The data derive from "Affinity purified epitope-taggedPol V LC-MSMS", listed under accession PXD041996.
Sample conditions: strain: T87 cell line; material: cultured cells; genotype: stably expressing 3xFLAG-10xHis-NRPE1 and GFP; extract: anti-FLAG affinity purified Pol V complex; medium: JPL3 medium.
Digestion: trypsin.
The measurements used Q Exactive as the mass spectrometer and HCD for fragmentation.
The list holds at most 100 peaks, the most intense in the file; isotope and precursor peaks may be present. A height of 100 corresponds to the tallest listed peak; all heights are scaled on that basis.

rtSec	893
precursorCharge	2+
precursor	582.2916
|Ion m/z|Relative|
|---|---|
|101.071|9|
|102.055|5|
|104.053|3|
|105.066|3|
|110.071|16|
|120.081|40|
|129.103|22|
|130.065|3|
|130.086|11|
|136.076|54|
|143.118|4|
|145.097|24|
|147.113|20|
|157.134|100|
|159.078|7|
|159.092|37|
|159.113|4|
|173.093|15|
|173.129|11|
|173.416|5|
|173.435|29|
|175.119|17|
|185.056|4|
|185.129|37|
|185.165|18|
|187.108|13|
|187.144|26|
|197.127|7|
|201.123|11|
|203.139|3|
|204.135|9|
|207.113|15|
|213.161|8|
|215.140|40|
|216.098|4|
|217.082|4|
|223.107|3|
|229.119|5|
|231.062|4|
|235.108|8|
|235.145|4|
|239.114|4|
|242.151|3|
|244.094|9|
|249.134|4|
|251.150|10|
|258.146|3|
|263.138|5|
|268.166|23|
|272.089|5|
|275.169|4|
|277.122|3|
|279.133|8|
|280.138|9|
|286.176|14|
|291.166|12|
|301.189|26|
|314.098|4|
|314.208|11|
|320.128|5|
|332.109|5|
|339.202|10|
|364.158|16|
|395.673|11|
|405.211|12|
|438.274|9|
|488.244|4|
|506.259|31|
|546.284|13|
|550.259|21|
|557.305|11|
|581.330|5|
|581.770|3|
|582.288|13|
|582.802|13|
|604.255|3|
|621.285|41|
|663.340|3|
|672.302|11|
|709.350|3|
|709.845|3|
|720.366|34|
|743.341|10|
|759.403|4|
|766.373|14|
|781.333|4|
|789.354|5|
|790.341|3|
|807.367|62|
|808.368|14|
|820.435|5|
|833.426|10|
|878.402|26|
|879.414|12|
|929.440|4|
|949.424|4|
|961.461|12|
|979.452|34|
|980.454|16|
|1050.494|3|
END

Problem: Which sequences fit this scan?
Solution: AITAWDTNSGK [99%]

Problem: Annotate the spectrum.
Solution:
a2: 157.134
y7: 807.367
y6: 621.285
int. IT: 215.140
W immonium: 159.092
b2: 185.129
y9: 979.452
y5: 506.259
int. IT-28: 187.144
y8: 878.402
int. TA-28: 145.097
b3-18: 268.166
y1-18: 129.103
y1: 147.113
y9 13C: 980.454
int. TA: 173.093
b3: 286.176
y7 13C: 808.368
precursor(2+): 582.288
y2-17: 187.108
y4: 405.211
y3: 291.166
y1-17: 130.086
y7-17(2+): 395.673
b4-18: 339.202
y2: 204.135
int. IT-18: 197.127
y7-18: 789.354
int. DT: 217.082
int. TN: 216.098
y5-18: 488.244
y6-17: 604.255
y7-17: 790.341
Probably co-isolated: DDTLGISSSGGR, 2+, precursor 582.78. Ions: y1 175.119, b2 231.062, b3 332.109, y6 550.259, y7 663.340, y8 720.366